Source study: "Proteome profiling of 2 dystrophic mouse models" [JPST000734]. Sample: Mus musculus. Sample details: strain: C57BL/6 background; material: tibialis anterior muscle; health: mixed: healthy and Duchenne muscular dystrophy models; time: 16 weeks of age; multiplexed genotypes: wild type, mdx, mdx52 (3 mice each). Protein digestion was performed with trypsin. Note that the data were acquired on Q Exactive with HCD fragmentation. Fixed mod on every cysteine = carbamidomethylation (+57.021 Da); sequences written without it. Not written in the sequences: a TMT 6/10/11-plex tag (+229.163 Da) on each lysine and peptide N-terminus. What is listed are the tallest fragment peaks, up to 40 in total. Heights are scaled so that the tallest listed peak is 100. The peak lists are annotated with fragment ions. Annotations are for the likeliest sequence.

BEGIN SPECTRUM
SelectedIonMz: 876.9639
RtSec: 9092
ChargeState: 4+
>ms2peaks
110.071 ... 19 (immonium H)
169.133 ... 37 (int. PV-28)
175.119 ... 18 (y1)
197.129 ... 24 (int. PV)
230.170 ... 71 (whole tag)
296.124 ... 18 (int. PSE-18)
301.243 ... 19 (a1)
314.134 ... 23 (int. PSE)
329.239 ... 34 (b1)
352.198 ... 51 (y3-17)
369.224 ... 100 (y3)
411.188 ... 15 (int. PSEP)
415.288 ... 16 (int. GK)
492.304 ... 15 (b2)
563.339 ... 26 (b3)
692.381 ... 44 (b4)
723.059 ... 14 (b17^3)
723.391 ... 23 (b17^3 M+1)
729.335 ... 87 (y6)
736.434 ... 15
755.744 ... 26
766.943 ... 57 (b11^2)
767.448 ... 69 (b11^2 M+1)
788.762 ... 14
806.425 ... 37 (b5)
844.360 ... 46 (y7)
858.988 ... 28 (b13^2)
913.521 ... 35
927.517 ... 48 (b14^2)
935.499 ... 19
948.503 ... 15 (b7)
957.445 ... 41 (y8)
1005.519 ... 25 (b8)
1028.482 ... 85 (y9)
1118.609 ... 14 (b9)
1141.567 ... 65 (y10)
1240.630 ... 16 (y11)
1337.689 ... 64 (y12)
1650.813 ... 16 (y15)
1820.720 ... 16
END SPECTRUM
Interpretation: VYAENAAGIGKPSHPSEPVLAIDACEPPR as its M+1 isotope (confidence 90%)
Theoretical neutral mass: 3502.8284 Da
Source protein: Titin (Ttn, A2ASS6)